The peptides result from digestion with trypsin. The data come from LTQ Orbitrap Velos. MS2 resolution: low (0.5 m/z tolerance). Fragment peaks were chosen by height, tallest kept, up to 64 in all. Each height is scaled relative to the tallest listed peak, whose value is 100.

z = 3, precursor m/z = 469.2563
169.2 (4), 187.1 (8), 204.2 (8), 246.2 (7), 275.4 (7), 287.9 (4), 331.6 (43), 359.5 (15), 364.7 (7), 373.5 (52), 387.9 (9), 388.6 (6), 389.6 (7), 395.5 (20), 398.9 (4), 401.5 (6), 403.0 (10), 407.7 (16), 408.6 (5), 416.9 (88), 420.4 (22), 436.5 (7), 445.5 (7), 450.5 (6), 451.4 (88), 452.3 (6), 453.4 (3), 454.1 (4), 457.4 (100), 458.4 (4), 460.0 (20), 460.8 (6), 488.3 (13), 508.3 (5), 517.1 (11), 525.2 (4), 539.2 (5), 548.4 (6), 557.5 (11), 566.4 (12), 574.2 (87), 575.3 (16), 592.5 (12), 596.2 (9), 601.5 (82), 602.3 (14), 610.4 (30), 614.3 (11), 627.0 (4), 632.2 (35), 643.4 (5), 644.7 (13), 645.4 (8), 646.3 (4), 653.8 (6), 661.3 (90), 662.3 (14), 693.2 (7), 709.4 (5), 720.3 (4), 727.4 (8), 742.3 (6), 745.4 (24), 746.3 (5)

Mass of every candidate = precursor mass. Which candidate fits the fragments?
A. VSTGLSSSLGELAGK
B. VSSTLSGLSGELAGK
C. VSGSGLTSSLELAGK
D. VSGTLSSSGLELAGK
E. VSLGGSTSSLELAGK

B fits best. Ion types: b and y; matched: 12 for A, 17 for B, 13 for C, 10 for D and 12 for E.

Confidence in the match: 0.99
Fragment matches: y2 204.2, y7 2+ 331.6, b8 2+ 373.5, y8 2+ 387.9, b9 2+ 416.9, y10 2+ 460.0, b5 488.3, y5 517.1, b12 2+ 566.4, y6 574.2, b13 2+ or y13-H2O 2+ 601.5, y13 2+ 610.4, b7-H2O 614.3, b7 632.2, y14 2+ 653.8, y7 661.3, y7 13C 662.3, b8 745.4, b8 13C 746.3